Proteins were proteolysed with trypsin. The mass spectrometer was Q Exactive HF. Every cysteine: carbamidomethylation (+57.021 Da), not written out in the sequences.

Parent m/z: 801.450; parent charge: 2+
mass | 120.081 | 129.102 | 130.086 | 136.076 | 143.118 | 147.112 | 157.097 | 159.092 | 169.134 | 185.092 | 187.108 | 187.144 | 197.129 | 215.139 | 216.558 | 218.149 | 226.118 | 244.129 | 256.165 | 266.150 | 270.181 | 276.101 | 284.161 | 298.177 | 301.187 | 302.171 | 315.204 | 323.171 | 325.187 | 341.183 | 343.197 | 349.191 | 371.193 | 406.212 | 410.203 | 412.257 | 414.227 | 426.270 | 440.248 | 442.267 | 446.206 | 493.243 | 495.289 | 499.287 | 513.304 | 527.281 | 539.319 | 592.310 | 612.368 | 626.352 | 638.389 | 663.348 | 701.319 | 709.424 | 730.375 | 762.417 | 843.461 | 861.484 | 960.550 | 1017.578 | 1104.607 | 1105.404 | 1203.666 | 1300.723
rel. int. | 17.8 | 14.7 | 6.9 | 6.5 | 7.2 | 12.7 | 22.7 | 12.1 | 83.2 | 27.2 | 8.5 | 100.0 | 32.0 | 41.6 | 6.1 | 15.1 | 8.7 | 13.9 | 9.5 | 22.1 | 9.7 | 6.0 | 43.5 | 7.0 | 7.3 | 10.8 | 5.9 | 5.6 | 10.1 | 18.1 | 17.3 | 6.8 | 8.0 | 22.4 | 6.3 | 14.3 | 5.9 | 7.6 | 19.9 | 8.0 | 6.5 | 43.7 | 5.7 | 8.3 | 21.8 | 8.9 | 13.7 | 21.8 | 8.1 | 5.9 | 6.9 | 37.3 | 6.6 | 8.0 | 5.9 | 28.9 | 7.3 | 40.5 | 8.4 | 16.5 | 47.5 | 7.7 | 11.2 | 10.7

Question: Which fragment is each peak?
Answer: 129.102 y1-H2O; 130.086 y1-NH3; 147.112 y1; 157.097 int(GV); 185.092 int(SP); 187.108 int(VS); 187.144 a2; 197.129 b2-H2O; 215.139 b2; 218.149 y2; 226.118 int(VSG-H2O); 244.129 int(VSG); 256.165 int(GVV); 270.181 int(VVA); 276.101 int(SGM); 284.161 b3-H2O; 298.177 int(LSP); 302.171 b3; 341.183 int(PVSG); 343.197 int(VSGV); 349.191 y3; 371.193 int(SPVS); 406.212 y4; 440.248 int(PVSGV); 493.243 y5; 539.319 int(PVSGVV); 592.310 y6; 663.348 y7; 762.417 y8; 861.484 y9; 960.550 y10; 1017.578 y11; 1104.607 y12; 1203.666 y13; 1300.723 y14

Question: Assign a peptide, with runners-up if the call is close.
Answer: TLSPVSGVVVAVSGMAK
Probability correct: 99%

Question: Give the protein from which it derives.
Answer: Anaerobic C4-dicarboxylate transporter (dcuC, B4ESZ1, Proteus mirabilis), residues 403 to 419.

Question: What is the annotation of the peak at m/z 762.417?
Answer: The peak at m/z 762.417 comes from y8, that is, the last 8 residues (VAVSGMAK), charge 1+.

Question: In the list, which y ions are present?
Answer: y1, y2, y3, y4, y5, y6, y7, y8, y9, y10, y11, y12, y13 and y14.